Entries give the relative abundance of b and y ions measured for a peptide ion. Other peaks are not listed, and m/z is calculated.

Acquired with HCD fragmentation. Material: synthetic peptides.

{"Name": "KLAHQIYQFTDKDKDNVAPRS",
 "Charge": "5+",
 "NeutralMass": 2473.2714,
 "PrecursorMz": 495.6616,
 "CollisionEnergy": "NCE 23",
 "peaks": {"106.050": [11.8, "y1"], "225.645": [11.8, "b4++"], "289.674": [17.7, "b5++"], "322.180": [11.8, "y6++"], "346.216": [11.8, "b6++"], "359.204": [100.0, "y3"], "377.204": [5.9, "y10+++"], "430.241": [70.6, "y4"], "450.282": [23.5, "b4"], "491.777": [47.1, "b8++"], "501.254": [11.8, "y9++"], "529.309": [17.7, "y5"], "540.937": [5.9, "y14+++"], "565.302": [23.5, "y10++"], "572.974": [17.7, "b14+++"], "595.292": [52.9, "y15+++"], "611.316": [23.5, "b15+++"], "622.815": [17.7, "y11++"], "632.987": [17.7, "y16+++"], "643.352": [17.7, "y6"], "673.339": [17.7, "y12++"], "675.673": [17.7, "y17+++"]}}

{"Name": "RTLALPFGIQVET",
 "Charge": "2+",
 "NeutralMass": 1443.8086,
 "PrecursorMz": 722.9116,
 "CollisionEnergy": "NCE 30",
 "peaks": {"120.066": [7.0, "y1"], "249.108": [9.0, "y2"], "326.711": [7.0, "b6++"], "348.177": [6.0, "y3"], "371.240": [3.0, "b3"], "400.245": [4.0, "b7++"], "428.756": [27.0, "b8++"], "442.277": [13.0, "b4"], "476.235": [6.0, "y4"], "485.298": [29.0, "b9++"], "549.327": [17.0, "b10++"], "555.361": [100.0, "b5"], "598.861": [19.0, "b11++"], "652.414": [2.0, "b6"], "663.382": [2.0, "b12++"], "799.482": [23.0, "b7"], "856.504": [69.0, "b8"], "890.462": [18.0, "y8"], "969.588": [57.0, "b9"], "1003.546": [3.0, "y9"], "1097.647": [58.0, "b10"], "1196.715": [26.0, "b11"], "1325.758": [2.0, "b12"]}}

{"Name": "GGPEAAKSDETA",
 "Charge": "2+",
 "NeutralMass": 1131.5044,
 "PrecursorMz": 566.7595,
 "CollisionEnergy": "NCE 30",
 "peaks": {"191.103": [49.0, "y2"], "212.103": [11.0, "b3"], "341.146": [18.0, "b4"], "412.183": [19.0, "b5"], "471.712": [5.0, "b10++"], "483.220": [13.0, "b6"], "509.738": [100.0, "y10++"], "522.236": [5.0, "b11++"], "650.299": [12.0, "y6"], "721.336": [39.0, "y7"], "792.373": [45.0, "y8"], "813.374": [7.0, "b9"], "921.416": [16.0, "y9"], "942.416": [48.0, "b10"]}}

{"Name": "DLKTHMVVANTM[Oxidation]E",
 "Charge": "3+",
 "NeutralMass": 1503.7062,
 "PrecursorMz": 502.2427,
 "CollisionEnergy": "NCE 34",
 "peaks": {"148.060": [100.0, "y1"], "229.118": [26.0, "b2"], "295.096": [25.0, "y2"], "298.164": [24.0, "b5++"], "357.213": [3.0, "b3"], "363.684": [33.0, "b6++"], "396.144": [6.0, "y3"], "413.218": [41.0, "b7++"], "458.261": [6.0, "b4"], "462.752": [40.0, "b8++"], "498.271": [53.0, "b9++"], "555.292": [34.0, "b10++"], "595.320": [50.0, "b5"], "605.816": [17.0, "b11++"], "679.334": [3.0, "b12++"], "726.360": [17.0, "b6"], "825.429": [18.0, "b7"], "924.497": [10.0, "b8"], "995.534": [8.0, "b9"], "1109.577": [4.0, "b10"]}}

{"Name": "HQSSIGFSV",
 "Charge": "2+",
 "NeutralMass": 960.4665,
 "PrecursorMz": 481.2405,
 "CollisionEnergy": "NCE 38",
 "peaks": {"118.086": [61.0, "y1"], "205.118": [100.0, "y2"], "266.125": [66.0, "b2"], "353.157": [16.0, "b3"], "440.189": [31.0, "b4"], "553.273": [8.0, "b5"], "610.294": [66.0, "b6"], "757.363": [12.0, "b7"], "844.395": [4.0, "b8"]}}

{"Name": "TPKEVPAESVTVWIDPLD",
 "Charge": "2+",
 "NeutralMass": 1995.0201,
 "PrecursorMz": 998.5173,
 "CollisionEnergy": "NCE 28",
 "peaks": {"247.129": [7.0, "y2"], "327.203": [1.0, "b3"], "344.182": [100.0, "y3"], "456.245": [4.0, "b4"], "459.209": [45.0, "y4"], "470.243": [1.0, "b9++"], "555.314": [24.0, "b5"], "570.301": [6.0, "b11++"], "572.293": [4.0, "y5"], "619.835": [4.0, "b12++"], "712.875": [12.0, "b13++"], "723.404": [3.0, "b7"], "758.372": [26.0, "y6"], "769.417": [5.0, "b14++"], "826.930": [5.0, "b15++"], "852.446": [9.0, "b8"], "857.440": [2.0, "y7"], "875.457": [3.0, "b16++"], "931.999": [1.0, "b17++"], "939.478": [4.0, "b9"], "958.488": [2.0, "y8"], "1038.547": [11.0, "b10"], "1139.594": [8.0, "b11"], "1238.663": [40.0, "b12"], "1424.742": [11.0, "b13"], "1441.721": [4.0, "y13"], "1537.826": [15.0, "b14"], "1652.853": [23.0, "b15"]}}

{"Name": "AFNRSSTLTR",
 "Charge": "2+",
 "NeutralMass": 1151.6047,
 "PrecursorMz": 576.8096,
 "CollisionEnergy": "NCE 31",
 "peaks": {"175.119": [100.0, "y1"], "219.113": [22.0, "b2"], "276.167": [10.0, "y2"], "410.735": [8.0, "y7++"], "489.257": [18.0, "b4"], "489.754": [7.0, "b9++"], "490.298": [6.0, "y4"], "664.362": [72.0, "y6"], "764.369": [23.0, "b7"], "877.453": [44.0, "b8"], "978.500": [54.0, "b9"]}}

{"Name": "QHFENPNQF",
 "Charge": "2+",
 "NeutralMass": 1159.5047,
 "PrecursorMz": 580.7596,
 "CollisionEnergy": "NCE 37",
 "peaks": {"166.086": [69.6, "y1"], "266.125": [52.2, "b2"], "294.145": [14.5, "y2"], "377.169": [4.3, "b6++"], "413.193": [44.9, "b3"], "434.191": [4.3, "b7++"], "505.241": [10.1, "y4"], "542.236": [30.4, "b4"], "656.279": [100.0, "b5"], "753.331": [5.8, "b6"], "867.374": [11.6, "b7"]}}

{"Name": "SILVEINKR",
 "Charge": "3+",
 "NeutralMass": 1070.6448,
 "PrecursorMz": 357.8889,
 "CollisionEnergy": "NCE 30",
 "peaks": {"175.119": [25.0, "y1"], "201.123": [22.0, "b2"], "265.674": [2.0, "y4++"], "303.214": [4.0, "y2"], "314.207": [1.0, "b3"], "330.195": [10.0, "y5++"], "379.730": [27.0, "y6++"], "417.257": [16.0, "y3"], "436.272": [15.0, "y7++"], "530.341": [34.0, "y4"], "659.383": [100.0, "y5"], "758.452": [24.0, "y6"]}}

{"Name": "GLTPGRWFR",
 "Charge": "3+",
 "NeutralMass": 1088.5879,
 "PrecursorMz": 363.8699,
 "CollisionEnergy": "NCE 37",
 "peaks": {"171.113": [46.1, "b2"], "175.119": [83.2, "y1"], "272.160": [3.4, "b3"], "322.187": [25.9, "y2"], "332.688": [6.7, "y4++"], "361.198": [48.3, "y5++"], "409.725": [100.0, "y6++"], "460.248": [13.5, "y7++"], "508.267": [52.8, "y3"], "721.389": [2.2, "y5"]}}

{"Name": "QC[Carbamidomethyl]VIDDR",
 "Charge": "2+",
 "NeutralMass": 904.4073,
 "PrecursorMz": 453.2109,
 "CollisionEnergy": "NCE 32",
 "peaks": {"175.119": [41.0, "y1"], "289.096": [8.0, "b2"], "290.146": [100.0, "y2"], "309.166": [1.0, "y5++"], "405.173": [46.0, "y3"], "518.257": [58.0, "y4"], "617.325": [58.0, "y5"], "777.356": [11.0, "y6"]}}